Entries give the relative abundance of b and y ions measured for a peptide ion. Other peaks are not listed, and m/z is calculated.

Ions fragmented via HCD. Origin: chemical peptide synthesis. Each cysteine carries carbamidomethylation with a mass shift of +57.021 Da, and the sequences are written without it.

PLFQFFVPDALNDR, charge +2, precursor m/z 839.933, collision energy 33
175.119 30 y1
211.144 65 b2
358.213 28 b3
400.698 2 y7++
404.189 4 y3
486.271 24 b4
517.273 3 y4
588.310 64 y5
633.340 13 b5
703.337 4 y6
780.408 8 b6
800.390 100 y7
879.476 2 b7
899.458 34 y8
1046.526 60 y9
1193.595 57 y10
1321.654 22 y11
1468.722 19 y12
1581.806 4 y13

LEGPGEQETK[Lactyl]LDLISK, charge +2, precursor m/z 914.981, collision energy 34
147.113 30 y1
234.145 100 y2
243.134 21 b2
300.155 13 b3
347.229 34 y3
460.313 31 y4
575.340 37 y5
583.272 4 b6
685.328 5 b12++
688.424 27 y6
765.406 48 y13++
793.917 28 y14++
840.373 4 b8
888.540 19 y7
989.588 42 y8
1118.630 41 y9
1246.689 36 y10
1254.621 7 b11
1369.648 9 b12
1375.731 10 y11
1432.753 22 y12
1529.806 7 y13
1586.827 15 y14

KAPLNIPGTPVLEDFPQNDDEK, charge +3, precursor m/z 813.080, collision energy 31
147.113 33 y1
200.139 8 b2
276.155 14 y2
367.732 3 b7++
391.182 21 y3
410.276 7 b4
423.185 32 y7++
446.766 5 b9++
495.293 6 b10++
496.720 9 y8++
506.209 8 y4
524.319 1 b5
544.827 11 b11++
601.369 6 b12++
618.754 3 y10++
620.252 7 y5
637.403 29 b6
723.404 2 b14++
724.831 3 y12++
748.311 20 y6
773.357 5 y13++
791.477 4 b8
823.881 2 y14++
845.364 100 y7
892.525 29 b9
957.460 5 y17++
966.515 4 b18++
989.578 1 b10
992.432 22 y8
1081.542 4 b20++
1088.646 22 b11
1107.459 13 y9
1119.550 1 y20++
1201.730 5 b12
1236.501 17 y10
1349.586 12 y11
1445.800 1 b14
1545.707 1 y13

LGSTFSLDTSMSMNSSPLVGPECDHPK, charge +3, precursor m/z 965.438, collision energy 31
147.113 25 y1
171.113 15 b2
191.116 1 y3++
244.166 27 y2
258.145 17 b3
359.193 5 b4
381.224 25 y3
441.692 12 y7++
470.203 19 y8++
496.251 1 y4
506.261 8 b5
519.737 5 y9++
593.293 7 b6
624.806 17 y11++
656.282 11 y5
668.322 1 y12++
706.377 3 b7
785.325 3 y6
821.404 10 b8
834.379 1 y15++
882.377 34 y7
922.452 1 b9
939.399 100 y8
943.416 3 y17++
1038.467 18 y9
1094.969 1 y20++
1140.524 3 b11
1151.551 8 y10
1248.604 36 y11
1335.636 6 y12
1358.597 3 b13
1422.668 8 y13
1536.711 3 y14
1667.752 1 y15
1955.909 2 b19

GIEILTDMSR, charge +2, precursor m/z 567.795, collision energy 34
171.113 57 b2
175.119 100 y1
300.155 26 b3
393.191 27 y3
413.239 12 b4
609.266 45 y5
722.350 63 y6
835.434 23 y7
964.477 18 y8

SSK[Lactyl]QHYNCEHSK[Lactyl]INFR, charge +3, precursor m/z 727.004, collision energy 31
175.071 6 b2
175.119 100 y1
322.187 15 y2
375.187 33 b3
436.230 13 y3
459.209 2 b7++
487.264 16 y7++
503.246 8 b4
549.314 12 y4
640.305 35 b5
749.430 18 y5
803.368 9 b6
836.462 51 y6
838.884 3 y12++
917.411 7 b7
929.413 2 b14++
973.521 22 y7
1102.564 9 y8

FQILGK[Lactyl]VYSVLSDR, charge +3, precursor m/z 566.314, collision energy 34
175.119 43 y1
276.134 60 b2
290.146 5 y2
377.178 39 y3
380.224 9 b6++
389.218 29 b3
490.262 81 y4
502.302 15 b4
559.324 9 b5
589.330 48 y5
676.362 100 y6
759.440 23 b6
839.426 78 y7
858.508 14 b7
938.494 21 y8
1195.632 7 y10